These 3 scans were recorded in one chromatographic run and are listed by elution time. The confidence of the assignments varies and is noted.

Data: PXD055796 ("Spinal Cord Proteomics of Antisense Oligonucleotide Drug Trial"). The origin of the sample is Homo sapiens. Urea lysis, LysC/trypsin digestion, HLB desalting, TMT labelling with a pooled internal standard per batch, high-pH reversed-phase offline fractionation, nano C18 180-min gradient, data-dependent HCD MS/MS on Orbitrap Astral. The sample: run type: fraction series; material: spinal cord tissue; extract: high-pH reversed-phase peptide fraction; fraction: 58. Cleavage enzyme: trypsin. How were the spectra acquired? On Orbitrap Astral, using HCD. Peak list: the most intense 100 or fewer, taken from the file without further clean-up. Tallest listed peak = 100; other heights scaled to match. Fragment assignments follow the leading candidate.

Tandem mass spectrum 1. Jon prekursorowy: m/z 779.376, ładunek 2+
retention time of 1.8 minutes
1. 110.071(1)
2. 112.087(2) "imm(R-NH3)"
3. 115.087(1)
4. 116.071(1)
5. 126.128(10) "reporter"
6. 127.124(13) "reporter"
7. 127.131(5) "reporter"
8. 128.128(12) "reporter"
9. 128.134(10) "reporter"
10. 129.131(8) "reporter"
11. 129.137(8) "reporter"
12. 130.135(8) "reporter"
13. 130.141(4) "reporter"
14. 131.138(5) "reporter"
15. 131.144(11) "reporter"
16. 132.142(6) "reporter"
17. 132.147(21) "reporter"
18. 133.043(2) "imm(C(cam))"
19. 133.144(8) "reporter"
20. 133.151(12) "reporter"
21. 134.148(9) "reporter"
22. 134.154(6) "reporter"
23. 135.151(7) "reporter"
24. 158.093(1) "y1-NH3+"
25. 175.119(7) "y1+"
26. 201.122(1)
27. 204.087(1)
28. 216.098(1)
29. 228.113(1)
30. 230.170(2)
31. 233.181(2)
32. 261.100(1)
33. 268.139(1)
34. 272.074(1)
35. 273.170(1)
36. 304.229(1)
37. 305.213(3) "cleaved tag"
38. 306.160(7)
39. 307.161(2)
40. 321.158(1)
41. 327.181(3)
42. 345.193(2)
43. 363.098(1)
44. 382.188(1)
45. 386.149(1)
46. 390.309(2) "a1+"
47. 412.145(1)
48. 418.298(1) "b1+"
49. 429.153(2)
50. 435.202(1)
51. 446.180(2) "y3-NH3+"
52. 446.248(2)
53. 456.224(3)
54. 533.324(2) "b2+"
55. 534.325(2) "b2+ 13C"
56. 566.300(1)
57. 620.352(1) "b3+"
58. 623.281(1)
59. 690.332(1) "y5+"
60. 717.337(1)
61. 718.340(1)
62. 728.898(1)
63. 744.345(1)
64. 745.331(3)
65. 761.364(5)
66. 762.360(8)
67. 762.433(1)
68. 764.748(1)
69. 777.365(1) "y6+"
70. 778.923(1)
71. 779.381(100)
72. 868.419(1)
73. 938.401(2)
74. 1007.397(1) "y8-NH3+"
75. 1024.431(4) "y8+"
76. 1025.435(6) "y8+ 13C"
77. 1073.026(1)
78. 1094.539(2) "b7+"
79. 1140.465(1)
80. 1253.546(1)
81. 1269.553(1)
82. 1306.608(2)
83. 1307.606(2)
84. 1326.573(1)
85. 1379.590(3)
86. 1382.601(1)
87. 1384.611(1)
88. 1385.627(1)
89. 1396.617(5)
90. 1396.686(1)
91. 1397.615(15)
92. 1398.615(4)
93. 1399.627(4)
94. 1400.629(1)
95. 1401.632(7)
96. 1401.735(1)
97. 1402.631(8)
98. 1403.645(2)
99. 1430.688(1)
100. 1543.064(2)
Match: [+304.2071]-IDSC[+57.0215]SQVC[+57.0215]QR at M+1 (0.80); none of these (0.20)

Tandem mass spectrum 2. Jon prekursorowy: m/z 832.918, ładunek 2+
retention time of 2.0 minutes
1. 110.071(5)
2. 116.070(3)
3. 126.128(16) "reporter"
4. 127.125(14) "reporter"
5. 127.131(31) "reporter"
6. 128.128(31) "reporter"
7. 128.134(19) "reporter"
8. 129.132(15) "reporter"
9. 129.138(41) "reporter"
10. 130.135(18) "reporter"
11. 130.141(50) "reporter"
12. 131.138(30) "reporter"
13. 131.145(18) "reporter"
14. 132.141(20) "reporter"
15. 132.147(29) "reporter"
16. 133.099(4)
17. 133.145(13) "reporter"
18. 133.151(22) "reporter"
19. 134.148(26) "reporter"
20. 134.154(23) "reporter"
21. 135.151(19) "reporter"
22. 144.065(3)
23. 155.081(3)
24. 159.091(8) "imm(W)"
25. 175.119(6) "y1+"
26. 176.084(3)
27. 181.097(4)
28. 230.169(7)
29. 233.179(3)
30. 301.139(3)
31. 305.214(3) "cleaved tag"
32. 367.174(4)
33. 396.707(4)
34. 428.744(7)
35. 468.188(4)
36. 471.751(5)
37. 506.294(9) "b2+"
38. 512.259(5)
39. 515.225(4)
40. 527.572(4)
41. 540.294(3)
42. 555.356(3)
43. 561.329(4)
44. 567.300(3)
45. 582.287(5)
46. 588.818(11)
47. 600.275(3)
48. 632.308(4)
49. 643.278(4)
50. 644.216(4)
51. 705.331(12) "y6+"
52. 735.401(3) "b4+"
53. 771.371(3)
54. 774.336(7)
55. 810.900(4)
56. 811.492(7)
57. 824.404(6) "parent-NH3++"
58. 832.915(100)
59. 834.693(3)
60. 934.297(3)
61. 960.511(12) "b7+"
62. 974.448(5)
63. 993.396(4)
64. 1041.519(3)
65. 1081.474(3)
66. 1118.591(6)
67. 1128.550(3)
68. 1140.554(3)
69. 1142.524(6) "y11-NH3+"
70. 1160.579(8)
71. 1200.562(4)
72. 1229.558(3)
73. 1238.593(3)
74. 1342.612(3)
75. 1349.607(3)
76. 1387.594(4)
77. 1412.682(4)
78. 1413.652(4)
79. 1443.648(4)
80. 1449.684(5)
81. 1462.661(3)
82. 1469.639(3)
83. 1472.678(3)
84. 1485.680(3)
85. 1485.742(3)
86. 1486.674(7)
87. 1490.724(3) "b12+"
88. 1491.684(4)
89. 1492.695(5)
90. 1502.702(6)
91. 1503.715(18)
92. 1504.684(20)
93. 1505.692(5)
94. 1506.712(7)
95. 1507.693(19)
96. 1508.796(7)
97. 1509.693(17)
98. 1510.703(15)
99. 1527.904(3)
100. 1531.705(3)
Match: [+304.2071]-SNQTGPAWAGSER (0.99)
Molecular formula: C64[13C]7H110N20[15N]2O24 | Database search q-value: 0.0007 | Source protein: Eukaryotic translation initiation factor 2 subunit 2 (EIF2S2, P20042) | Protein's organism: Homo sapiens

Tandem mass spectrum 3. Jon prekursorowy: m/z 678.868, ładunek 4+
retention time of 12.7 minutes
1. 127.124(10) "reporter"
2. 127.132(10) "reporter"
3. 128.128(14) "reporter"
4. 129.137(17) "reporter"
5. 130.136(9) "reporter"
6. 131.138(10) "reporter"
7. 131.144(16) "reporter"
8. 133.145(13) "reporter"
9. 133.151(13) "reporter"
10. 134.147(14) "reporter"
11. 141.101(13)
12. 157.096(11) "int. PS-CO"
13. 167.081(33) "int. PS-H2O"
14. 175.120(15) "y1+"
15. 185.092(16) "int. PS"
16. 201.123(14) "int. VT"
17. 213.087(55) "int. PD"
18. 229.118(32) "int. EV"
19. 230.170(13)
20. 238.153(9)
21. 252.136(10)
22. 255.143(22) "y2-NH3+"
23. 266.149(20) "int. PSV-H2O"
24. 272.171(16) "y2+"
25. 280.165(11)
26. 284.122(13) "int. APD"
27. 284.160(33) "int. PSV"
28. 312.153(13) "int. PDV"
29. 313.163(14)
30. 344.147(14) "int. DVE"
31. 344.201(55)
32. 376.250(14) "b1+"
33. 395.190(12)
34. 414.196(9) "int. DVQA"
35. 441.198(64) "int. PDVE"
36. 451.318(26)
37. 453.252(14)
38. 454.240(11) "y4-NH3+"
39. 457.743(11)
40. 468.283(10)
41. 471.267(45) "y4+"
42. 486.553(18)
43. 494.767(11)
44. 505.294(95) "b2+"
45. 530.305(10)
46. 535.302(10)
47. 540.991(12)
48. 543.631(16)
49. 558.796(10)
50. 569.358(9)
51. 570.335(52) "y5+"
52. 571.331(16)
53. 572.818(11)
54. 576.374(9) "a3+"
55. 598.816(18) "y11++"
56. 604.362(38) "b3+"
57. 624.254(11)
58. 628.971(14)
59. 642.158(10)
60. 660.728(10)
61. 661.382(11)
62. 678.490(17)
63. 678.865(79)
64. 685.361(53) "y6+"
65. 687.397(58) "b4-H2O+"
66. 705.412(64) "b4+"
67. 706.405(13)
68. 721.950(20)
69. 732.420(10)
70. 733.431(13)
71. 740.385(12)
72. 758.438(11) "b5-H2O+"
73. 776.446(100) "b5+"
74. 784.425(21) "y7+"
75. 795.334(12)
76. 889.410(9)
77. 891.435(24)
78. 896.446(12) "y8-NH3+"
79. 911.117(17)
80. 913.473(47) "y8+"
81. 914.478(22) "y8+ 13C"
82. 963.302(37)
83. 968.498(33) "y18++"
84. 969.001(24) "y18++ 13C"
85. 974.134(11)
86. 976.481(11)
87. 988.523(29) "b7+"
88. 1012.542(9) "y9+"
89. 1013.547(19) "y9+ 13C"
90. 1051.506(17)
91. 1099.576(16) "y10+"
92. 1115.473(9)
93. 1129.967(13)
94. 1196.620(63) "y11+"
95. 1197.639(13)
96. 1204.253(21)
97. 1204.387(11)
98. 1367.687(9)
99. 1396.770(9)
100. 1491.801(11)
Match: [+304.2071]-AEVTAPDVEVSLPSVEVDVQAPR at M+1 (0.99)
Molecular formula: C112[13C]7H196N28[15N]2O41 | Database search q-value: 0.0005 | Source protein: Protein AHNAK2 (AHNAK2, Q8IVF2) | Protein's organism: Homo sapiens